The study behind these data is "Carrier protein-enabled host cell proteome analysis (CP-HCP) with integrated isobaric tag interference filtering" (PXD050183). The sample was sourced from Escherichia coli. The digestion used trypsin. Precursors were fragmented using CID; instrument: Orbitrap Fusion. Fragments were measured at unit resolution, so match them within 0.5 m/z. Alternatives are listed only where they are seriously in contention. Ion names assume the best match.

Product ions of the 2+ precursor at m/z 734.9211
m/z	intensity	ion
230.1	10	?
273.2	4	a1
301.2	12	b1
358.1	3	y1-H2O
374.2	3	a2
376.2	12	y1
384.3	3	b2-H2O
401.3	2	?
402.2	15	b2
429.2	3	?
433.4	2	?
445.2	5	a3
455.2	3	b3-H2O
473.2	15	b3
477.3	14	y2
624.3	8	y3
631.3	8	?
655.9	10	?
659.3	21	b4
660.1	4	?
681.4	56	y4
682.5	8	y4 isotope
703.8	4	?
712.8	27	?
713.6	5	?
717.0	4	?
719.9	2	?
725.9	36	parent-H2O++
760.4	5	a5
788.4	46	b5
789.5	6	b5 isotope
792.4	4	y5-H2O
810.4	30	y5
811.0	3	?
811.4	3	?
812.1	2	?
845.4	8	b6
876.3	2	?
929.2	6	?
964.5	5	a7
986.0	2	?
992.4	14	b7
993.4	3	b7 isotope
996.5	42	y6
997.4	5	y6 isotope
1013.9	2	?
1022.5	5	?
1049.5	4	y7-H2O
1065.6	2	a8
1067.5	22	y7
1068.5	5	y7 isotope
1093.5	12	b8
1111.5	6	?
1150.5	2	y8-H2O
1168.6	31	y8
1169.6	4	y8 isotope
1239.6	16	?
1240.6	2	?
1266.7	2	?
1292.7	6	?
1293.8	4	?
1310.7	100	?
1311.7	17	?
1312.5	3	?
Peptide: (tmt)-ATAWEGFTK(tmt)
Assignment confidence: 99%
Theoretical neutral mass: 1467.8128 Da
Measured neutral mass: 1467.828 Da
Cleavage: one end was not made by the enzyme
Stretches of unproven order: none